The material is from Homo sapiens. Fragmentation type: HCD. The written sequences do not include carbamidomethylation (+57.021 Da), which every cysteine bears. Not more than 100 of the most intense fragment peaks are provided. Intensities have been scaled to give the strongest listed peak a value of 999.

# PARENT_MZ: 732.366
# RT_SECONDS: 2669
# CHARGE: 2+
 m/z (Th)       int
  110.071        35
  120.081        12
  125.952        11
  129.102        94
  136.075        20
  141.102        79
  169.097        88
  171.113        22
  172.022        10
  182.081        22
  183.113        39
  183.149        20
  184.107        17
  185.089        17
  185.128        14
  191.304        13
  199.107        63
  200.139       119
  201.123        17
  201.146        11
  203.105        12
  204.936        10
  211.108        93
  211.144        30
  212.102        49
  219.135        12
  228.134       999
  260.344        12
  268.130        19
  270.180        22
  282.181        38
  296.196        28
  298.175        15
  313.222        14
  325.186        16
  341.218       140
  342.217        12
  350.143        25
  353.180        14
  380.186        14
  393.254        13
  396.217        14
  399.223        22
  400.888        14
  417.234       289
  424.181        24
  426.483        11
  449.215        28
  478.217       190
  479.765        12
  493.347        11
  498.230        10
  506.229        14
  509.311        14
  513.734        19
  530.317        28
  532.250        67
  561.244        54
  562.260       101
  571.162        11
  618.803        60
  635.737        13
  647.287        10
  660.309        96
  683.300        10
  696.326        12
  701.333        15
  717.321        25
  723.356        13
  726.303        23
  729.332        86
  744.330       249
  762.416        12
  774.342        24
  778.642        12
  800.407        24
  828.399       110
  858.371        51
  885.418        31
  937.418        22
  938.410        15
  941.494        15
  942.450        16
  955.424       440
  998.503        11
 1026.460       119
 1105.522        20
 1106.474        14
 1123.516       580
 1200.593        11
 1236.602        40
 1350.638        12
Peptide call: INLPAPNPDHVGGY, 99%
PTMs: none; Protein's organism: Homo sapiens; Residues the ladder does not order: P8-D9, H10-G13
Annotated peaks:
110.071 → immonium H
136.075 → immonium Y
141.102 → int PA-CO
169.097 → int PA
182.081 → y1
183.149 → int LP-CO
184.107 → int PN-CO
200.139 → a2
211.108 → b2-NH3
211.144 → int LP
212.102 → int PN
228.134 → b2
282.181 → int LPA
313.222 → a3
325.186 → int NLP
341.218 → b3
350.143 → int PDH
424.181 → int PNPD
449.215 → int PDHV
478.217 → y9++
509.311 → b5
513.734 → y10++
532.250 → y5
561.244 → int PNPDH
562.260 → y11++
618.803 → y12++
660.309 → int PNPDHV
723.356 → prec-H2O++
744.330 → y7
858.371 → y8
937.418 → y9-H2O
955.424 → y9
1026.460 → y10
1123.516 → y11
1236.602 → y12
1350.638 → y13